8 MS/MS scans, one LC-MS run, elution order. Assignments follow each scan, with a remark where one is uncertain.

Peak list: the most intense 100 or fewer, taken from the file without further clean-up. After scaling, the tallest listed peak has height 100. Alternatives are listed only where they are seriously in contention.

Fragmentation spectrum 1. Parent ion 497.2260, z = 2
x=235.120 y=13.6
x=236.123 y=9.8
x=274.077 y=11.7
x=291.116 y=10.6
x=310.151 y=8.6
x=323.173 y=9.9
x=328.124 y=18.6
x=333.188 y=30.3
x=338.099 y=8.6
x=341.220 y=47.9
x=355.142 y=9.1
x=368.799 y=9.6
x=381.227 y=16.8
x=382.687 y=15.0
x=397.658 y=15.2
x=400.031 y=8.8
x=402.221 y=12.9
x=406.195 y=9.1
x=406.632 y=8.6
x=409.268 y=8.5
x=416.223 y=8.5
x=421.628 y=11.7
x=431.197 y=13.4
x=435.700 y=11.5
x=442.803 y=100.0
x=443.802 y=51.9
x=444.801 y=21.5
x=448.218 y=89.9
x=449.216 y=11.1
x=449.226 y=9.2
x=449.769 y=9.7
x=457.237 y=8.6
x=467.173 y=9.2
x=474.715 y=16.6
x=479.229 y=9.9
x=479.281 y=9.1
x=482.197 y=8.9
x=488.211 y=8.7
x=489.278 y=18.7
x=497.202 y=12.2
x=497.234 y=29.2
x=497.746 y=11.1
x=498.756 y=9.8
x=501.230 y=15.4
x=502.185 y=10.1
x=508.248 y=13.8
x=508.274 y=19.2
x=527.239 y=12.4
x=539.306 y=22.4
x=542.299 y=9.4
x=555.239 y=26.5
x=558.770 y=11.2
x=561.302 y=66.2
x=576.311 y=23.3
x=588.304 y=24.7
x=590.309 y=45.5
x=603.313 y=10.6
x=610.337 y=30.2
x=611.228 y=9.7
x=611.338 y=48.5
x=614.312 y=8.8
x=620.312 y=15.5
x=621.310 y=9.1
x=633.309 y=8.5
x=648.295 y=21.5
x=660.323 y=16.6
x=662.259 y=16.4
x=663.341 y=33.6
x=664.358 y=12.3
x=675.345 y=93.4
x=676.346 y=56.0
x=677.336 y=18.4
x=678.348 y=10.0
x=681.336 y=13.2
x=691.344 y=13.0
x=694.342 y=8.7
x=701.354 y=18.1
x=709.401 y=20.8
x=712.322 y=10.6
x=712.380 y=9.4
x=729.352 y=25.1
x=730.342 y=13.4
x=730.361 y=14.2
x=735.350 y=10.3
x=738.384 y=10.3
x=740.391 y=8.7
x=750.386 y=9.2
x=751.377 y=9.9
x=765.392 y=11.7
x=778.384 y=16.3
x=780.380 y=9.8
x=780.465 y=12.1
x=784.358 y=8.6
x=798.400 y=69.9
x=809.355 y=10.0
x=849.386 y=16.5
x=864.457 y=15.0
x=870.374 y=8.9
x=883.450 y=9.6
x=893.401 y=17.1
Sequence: SGC[Propionamide]NLDSAR
Posterior probability: 99%
Precursor mass error: +2.9 ppm | Share of listed intensity explained: 21% | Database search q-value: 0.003 | Termini: one end was not made by the enzyme
Fragment matches: a3 at 291.12, y3 at 333.19, y4-NH3 at 431.20, y4 at 448.22, y4 13C at 449.23, precursor-H2O^2 at 488.21, y5 at 561.30, y6 at 675.35, y6 13C at 676.35, y7 at 849.39

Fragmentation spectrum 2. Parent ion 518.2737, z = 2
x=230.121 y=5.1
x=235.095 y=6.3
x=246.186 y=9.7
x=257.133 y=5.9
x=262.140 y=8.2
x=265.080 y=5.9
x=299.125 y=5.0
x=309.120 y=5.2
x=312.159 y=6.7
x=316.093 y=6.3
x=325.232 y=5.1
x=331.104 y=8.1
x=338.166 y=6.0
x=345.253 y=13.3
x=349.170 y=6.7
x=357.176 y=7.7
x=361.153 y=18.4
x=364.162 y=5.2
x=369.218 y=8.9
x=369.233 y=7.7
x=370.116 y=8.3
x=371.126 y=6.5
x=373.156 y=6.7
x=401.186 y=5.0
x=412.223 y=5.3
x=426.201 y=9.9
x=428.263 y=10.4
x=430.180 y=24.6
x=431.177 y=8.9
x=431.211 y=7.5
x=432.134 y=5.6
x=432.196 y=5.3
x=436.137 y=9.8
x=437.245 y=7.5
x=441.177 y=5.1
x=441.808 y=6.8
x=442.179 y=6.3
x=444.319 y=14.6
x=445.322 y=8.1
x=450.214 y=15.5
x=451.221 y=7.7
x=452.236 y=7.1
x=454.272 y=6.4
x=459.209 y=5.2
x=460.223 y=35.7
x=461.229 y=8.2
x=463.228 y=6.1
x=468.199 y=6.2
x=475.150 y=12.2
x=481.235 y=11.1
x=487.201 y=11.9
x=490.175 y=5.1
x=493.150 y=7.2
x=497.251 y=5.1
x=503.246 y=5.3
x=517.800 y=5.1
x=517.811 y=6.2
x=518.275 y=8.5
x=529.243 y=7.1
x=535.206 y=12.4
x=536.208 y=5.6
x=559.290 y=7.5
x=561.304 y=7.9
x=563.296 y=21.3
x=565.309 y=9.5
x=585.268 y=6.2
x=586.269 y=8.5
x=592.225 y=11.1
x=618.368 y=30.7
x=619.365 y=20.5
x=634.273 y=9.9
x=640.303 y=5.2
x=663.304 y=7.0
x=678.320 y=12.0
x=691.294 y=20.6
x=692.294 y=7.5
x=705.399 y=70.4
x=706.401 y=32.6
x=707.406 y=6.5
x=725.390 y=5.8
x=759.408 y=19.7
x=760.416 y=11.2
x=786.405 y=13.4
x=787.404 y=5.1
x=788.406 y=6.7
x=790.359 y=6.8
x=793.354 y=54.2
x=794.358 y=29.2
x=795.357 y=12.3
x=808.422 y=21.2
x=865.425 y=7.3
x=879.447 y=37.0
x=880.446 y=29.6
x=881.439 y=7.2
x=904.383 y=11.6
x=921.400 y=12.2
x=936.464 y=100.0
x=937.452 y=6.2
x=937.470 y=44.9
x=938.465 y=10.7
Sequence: VGC[Propionamide]SC[Propionamide]VVVK
Posterior probability: 99%
Precursor mass error: +7.3 ppm | Share of listed intensity explained: 42% | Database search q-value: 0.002 | Organism: Homo sapiens | Termini: one end was not made by the enzyme
Fragment matches: y2 at 246.19, y3 at 345.25, internal SC[Propionamide]V at 361.15, internal C[Propionamide]SC[Propionamide] at 436.14, y4 at 444.32, y4 13C at 445.32, y8-NH3^2 at 460.22, precursor^2 at 518.28, internal C[Propionamide]SC[Propionamide]V at 535.21, internal C[Propionamide]SC[Propionamide]V 13C at 536.21, b5 at 592.23, y5 at 618.37, b6 at 691.29, b6 13C at 692.29, y6 at 705.40, y6 13C at 706.40, y6 13C2 at 707.41, b7 at 790.36, y7 at 879.45, y7 13C at 880.45, y8 at 936.46, y8 13C at 937.47

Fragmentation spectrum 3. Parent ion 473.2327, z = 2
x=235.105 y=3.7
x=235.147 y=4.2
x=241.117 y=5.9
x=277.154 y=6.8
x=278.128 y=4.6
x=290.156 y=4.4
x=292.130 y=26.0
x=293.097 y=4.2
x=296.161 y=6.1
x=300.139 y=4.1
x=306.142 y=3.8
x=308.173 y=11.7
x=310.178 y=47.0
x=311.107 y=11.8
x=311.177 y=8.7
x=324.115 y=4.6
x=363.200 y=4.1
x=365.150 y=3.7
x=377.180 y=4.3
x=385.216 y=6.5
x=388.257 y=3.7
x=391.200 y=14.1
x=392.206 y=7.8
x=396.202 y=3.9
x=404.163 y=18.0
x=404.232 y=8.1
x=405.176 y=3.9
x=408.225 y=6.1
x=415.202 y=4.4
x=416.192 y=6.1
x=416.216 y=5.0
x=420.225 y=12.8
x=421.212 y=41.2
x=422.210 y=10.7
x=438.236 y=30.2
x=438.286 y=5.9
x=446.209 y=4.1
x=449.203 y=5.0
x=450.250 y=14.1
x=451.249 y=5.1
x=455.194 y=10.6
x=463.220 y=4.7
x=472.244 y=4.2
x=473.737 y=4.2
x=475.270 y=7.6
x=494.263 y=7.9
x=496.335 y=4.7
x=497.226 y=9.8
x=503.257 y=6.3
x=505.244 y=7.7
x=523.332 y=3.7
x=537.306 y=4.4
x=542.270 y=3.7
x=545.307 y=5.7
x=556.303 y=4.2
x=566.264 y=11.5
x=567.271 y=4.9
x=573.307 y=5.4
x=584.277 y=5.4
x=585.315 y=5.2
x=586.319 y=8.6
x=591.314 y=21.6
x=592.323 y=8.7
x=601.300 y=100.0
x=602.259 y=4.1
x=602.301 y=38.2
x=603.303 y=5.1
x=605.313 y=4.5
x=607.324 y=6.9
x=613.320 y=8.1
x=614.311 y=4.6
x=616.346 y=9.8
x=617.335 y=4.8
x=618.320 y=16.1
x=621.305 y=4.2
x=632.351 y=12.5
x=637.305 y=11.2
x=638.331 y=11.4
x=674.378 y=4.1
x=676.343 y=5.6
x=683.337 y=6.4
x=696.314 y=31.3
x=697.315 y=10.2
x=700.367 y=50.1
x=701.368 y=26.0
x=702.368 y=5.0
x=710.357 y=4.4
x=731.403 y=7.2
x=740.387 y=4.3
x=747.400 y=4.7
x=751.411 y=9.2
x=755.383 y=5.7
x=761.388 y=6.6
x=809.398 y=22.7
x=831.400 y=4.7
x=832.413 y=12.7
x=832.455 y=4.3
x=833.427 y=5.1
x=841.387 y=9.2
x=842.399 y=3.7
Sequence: NMVYQYK
Posterior probability: 99%
Precursor mass error: +8.7 ppm | Share of listed intensity explained: 40% | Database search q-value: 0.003 | Organism: Homo sapiens | Termini: one end was not made by the enzyme
Fragment matches: y2 at 310.18, internal VYQ at 391.20, internal VYQ 13C at 392.21, y6^2 at 416.22, y3-H2O at 420.23, y3-NH3 at 421.21, y3 at 438.24, internal YQY at 455.19, y4-NH3 at 584.28, y4 at 601.30, y4 13C at 602.30, y4 13C2 at 603.30, y5-NH3 at 683.34, y5 at 700.37, y5 13C at 701.37, y5 13C2 at 702.37, y6 at 831.40

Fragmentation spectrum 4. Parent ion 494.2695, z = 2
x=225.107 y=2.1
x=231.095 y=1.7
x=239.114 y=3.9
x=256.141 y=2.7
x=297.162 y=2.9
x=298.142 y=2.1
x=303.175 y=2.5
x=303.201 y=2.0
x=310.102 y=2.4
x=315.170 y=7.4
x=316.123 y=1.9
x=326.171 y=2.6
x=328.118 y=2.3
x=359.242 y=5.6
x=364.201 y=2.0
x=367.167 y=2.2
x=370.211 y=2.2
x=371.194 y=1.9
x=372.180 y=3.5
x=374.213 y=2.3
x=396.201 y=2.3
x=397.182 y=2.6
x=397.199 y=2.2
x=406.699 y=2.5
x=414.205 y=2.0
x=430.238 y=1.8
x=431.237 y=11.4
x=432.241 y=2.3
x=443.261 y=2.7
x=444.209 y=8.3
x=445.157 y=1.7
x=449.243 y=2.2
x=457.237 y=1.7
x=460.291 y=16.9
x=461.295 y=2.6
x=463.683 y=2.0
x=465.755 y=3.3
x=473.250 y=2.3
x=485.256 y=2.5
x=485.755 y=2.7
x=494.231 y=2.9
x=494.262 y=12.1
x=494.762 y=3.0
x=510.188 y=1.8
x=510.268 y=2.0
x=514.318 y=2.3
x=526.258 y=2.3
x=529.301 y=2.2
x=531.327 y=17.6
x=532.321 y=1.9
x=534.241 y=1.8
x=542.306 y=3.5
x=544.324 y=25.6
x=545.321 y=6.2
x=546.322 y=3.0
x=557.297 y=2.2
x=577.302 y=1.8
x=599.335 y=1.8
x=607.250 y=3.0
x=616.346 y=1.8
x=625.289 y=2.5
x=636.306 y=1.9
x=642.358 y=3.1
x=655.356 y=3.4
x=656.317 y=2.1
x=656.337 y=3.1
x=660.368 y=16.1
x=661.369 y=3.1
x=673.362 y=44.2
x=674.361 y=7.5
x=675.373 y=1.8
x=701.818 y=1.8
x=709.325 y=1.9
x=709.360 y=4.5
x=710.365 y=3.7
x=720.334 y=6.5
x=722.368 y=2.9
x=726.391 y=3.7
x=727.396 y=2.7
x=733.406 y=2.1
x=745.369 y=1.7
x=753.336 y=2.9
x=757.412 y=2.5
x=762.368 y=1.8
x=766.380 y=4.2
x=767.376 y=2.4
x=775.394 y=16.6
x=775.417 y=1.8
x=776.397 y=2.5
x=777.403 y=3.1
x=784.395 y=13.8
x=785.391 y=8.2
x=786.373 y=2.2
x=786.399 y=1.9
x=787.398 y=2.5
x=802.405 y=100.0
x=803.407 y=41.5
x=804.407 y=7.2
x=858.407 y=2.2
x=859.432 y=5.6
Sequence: GKEEIQQR
Posterior probability: 99%
Precursor mass error: +10.1 ppm | Share of listed intensity explained: 58% | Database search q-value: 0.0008 | Organism: Homo sapiens | Termini: one end was not made by the enzyme
Fragment matches: b3-H2O at 297.16, b3-NH3 at 298.14, y2 at 303.18, b3 at 315.17, internal IQQ at 370.21, internal EIQ at 371.19, internal EEI at 372.18, y3-NH3 at 414.21, y3 at 431.24, y3 13C at 432.24, b4 at 444.21, y7-NH3^2 at 457.24, y7^2 at 465.76, precursor-H2O^2 at 485.26, precursor-NH3^2 at 485.76, precursor^2 at 494.26, precursor^2 13C at 494.76, a5 at 529.30, y4 at 544.32, b5 at 557.30, y5-H2O at 655.36, y5-NH3 at 656.34, y5 at 673.36, y5 13C at 674.36, y6-H2O at 784.40, y6-H2O 13C at 785.39, y6-H2O 13C2 at 786.40, y6 at 802.41, y6 13C at 803.41, y6 13C2 at 804.41

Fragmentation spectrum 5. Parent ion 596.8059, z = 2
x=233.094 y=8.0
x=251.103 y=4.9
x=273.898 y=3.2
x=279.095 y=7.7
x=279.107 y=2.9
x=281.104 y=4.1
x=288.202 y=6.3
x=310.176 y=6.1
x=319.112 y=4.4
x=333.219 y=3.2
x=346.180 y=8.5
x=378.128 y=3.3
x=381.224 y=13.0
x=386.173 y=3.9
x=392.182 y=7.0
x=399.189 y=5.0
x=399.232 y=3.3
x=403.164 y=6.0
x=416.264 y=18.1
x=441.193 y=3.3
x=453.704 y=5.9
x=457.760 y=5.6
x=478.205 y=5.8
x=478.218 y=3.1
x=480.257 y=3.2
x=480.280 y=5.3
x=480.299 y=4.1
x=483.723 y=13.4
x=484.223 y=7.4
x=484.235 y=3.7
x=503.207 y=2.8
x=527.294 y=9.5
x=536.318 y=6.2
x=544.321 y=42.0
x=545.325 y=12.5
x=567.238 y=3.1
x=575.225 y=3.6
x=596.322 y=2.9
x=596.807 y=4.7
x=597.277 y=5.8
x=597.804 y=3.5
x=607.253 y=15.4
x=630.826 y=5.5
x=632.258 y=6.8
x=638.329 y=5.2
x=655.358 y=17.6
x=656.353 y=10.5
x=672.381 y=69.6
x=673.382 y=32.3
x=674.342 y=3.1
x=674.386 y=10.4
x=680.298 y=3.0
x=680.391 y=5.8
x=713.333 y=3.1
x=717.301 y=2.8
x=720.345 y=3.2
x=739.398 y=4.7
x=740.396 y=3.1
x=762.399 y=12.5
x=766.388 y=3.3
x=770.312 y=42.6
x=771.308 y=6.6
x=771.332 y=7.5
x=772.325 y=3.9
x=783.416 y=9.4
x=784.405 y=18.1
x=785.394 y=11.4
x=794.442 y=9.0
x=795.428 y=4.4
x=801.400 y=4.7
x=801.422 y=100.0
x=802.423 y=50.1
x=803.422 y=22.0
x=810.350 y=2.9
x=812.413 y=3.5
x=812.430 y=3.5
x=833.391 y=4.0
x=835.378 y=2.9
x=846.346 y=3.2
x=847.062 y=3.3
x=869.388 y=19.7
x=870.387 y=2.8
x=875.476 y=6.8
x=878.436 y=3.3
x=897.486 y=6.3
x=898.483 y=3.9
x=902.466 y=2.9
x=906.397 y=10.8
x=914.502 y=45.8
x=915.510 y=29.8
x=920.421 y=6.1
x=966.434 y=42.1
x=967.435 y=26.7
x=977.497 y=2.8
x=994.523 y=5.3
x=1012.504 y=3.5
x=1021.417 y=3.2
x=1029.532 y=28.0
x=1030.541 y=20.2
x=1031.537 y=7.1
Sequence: YDIEQQQIR
Posterior probability: 99%
Precursor mass error: +7.4 ppm | Share of listed intensity explained: 55% | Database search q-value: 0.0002 | Organism: Homo sapiens | Termini: one end was not made by the enzyme
Fragment matches: a2 at 251.10, b2 at 279.10, y2 at 288.20, b3 at 392.18, y3-NH3 at 399.23, y3 at 416.26, y7^2 at 457.76, b4-H2O at 503.21, y4-NH3 at 527.29, y4 at 544.32, y4 13C at 545.33, b5-NH3 at 632.26, y5-NH3 at 655.36, y5 at 672.38, y5 13C at 673.38, y5 13C2 at 674.39, y6-H2O at 783.42, y6-NH3 at 784.41, y6 at 801.42, y6 13C at 802.42, y6 13C2 at 803.42, y7-NH3 at 897.49, y7-NH3 13C at 898.48, y7 at 914.50, y7 13C at 915.51, y8-NH3 at 1012.50, y8 at 1029.53, y8 13C at 1030.54, y8 13C2 at 1031.54

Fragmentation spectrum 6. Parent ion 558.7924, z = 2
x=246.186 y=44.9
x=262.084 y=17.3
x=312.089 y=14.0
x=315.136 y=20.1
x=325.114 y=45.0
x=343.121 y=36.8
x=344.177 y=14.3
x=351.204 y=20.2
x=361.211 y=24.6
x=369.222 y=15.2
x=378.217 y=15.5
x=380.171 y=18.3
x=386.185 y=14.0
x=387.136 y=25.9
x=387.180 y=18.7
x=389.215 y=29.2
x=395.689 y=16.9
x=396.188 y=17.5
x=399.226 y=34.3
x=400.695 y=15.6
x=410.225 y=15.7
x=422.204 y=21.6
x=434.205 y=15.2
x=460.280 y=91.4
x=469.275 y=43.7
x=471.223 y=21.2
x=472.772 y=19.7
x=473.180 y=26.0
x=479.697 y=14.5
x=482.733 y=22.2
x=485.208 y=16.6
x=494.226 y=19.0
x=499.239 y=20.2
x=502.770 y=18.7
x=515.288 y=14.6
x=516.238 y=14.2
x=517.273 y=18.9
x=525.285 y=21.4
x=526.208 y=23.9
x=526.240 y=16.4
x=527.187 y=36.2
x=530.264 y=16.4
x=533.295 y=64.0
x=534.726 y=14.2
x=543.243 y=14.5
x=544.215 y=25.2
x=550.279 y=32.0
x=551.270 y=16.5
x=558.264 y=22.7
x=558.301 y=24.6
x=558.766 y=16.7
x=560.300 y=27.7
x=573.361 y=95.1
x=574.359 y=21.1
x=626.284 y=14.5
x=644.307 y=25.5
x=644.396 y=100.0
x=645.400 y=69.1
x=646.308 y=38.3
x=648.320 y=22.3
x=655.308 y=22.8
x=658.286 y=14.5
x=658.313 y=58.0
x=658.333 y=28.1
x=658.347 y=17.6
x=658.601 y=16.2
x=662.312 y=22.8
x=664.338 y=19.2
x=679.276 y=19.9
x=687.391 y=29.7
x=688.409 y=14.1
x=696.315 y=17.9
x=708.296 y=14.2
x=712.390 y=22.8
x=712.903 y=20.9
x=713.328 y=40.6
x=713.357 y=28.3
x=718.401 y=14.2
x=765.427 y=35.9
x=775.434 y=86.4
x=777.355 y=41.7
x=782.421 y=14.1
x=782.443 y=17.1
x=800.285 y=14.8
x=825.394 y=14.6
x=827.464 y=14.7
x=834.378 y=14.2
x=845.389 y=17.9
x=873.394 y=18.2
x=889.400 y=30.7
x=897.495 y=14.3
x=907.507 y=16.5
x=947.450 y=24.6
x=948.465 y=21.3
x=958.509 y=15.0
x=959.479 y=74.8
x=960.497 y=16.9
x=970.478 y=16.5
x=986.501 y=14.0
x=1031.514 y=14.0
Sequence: SAS[Dehydrated]NMAIVDVK
Posterior probability: 60%
Other possibilities: S[Dehydrated]ASNMAIVDVK, probability 30%
Organism: Homo sapiens
Fragment matches (first sequence): y2 at 246.19, b4-NH3 at 325.11, y3-NH3 at 344.18, y3 at 361.21, internal AIVD at 399.23, y4 at 460.28, b5 at 473.18, b6-H2O at 526.21, b6-NH3 at 527.19, b6 at 544.22, precursor-NH3^2 at 550.28, y5 at 573.36, y6 at 644.40, y6 13C at 645.40, y7 at 775.43, y9 at 958.51, b10 at 970.48

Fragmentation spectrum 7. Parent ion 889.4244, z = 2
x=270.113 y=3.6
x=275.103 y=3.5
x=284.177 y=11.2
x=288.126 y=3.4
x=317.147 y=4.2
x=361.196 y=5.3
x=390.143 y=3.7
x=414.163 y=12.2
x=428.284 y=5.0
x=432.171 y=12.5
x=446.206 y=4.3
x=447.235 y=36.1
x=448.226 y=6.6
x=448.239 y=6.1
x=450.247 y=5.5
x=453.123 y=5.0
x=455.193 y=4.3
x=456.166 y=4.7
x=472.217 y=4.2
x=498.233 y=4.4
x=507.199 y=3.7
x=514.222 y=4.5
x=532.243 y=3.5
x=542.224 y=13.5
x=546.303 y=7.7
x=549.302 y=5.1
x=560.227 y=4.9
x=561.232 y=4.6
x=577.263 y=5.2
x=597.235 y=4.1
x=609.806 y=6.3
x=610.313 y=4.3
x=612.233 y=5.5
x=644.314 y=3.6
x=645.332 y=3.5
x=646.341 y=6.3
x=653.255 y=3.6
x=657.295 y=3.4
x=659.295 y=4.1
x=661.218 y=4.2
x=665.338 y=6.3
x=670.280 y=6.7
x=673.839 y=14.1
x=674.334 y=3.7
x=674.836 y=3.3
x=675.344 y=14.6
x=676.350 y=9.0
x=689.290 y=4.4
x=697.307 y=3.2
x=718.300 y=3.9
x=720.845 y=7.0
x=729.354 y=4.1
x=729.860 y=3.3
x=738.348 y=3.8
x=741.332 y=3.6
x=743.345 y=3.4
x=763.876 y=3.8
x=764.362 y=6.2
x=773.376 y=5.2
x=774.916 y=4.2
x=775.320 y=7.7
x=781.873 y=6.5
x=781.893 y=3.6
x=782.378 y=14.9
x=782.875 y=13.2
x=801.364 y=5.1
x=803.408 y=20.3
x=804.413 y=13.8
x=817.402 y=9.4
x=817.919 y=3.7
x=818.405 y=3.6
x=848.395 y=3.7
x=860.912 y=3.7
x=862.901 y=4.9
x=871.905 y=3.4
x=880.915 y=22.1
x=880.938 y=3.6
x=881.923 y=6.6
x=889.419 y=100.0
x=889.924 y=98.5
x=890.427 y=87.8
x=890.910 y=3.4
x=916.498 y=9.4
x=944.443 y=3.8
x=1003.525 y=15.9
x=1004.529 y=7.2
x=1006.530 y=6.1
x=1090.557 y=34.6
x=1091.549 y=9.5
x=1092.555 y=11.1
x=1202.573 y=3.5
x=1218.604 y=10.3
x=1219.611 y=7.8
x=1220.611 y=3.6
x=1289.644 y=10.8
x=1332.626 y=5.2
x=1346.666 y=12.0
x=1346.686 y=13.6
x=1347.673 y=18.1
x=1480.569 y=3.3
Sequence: GSASEGAQSSLQEVYHK
Posterior probability: 99%
Precursor mass error: +3.6 ppm | Share of listed intensity explained: 69% | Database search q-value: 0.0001 | Organism: Homo sapiens | Termini: one end was not made by the enzyme
Fragment matches: y2 at 284.18, b5-H2O at 414.16, b5 at 432.17, y3 at 447.24, y3 13C at 448.24, b7-H2O at 542.22, y4 at 546.30, b7 at 560.23, y10^2 at 609.81, y10^2 13C at 610.31, y11^2 at 645.33, y12-NH3^2 at 665.34, b8-H2O at 670.28, y12^2 at 673.84, y5 at 675.34, y5 13C at 676.35, y13-H2O^2 at 729.35, y13-H2O^2 13C at 729.86, y13^2 at 738.35, y14-NH3^2 at 773.38, b9 at 775.32, y14^2 at 781.87, y6 at 803.41, y6 13C at 804.41, y15^2 at 817.40, y16^2 at 860.91, precursor-NH3^2 at 880.92, precursor^2 at 889.42, precursor^2 13C at 889.92, precursor^2 13C2 at 890.43, y7 at 916.50, y8 at 1003.53, y8 13C at 1004.53, y9 at 1090.56, y10 at 1218.60, y10 13C at 1219.61, y10 13C2 at 1220.61, y11 at 1289.64, y12 at 1346.67, y12 13C at 1347.67

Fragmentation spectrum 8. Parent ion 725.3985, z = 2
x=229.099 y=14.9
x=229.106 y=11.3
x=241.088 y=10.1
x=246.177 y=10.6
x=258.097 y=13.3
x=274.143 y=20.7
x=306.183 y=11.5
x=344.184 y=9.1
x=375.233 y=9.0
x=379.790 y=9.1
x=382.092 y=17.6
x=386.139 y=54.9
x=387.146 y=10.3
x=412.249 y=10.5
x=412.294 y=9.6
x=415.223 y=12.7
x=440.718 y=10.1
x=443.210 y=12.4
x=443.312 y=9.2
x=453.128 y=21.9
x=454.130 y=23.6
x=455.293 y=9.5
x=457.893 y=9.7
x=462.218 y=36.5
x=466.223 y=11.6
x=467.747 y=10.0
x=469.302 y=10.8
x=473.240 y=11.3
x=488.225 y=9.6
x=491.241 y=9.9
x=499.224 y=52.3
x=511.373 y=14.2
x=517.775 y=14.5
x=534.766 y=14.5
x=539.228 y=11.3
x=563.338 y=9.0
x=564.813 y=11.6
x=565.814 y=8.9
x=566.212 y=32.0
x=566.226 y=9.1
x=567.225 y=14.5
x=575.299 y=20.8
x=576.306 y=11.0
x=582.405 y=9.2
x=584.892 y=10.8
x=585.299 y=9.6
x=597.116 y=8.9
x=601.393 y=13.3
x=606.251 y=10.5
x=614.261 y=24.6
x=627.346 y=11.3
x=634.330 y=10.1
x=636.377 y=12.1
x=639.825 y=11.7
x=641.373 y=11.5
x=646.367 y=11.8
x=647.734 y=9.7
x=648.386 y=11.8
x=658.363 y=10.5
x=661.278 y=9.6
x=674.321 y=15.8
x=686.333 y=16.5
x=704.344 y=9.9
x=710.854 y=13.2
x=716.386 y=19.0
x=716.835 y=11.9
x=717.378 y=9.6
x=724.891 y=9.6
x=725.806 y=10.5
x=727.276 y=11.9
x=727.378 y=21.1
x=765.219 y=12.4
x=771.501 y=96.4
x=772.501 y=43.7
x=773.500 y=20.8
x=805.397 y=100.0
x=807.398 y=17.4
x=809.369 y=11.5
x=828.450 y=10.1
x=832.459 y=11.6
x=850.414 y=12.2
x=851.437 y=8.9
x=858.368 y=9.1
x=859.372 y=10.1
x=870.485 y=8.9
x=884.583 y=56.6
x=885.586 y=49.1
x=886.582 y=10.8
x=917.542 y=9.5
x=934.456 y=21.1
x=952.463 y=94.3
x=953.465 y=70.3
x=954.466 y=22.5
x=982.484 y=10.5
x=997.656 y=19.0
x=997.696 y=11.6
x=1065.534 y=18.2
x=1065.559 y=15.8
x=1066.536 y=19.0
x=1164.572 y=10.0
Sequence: TEC[Trioxidation]ALLGLLLDLK
Posterior probability: 40%
Fragment matches: b3 at 382.09, b4 at 453.13, b5 at 566.21, y5 at 601.39, b6-H2O at 661.28, precursor-H2O^2 at 716.39, y7 at 771.50, y7 13C at 772.50, y7 13C2 at 773.50, y8 at 884.58, y8 13C at 885.59, y8 13C2 at 886.58, y9 at 997.66

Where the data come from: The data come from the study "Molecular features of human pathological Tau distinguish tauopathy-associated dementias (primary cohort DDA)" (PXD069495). Sample organism: Homo sapiens. The sample: material: cerebral cortex; clinical group: Alzheimer disease; extract: sarkosyl-insoluble fraction. The proteins had been digested by trypsin. Spectra were acquired on timsTOF Pro.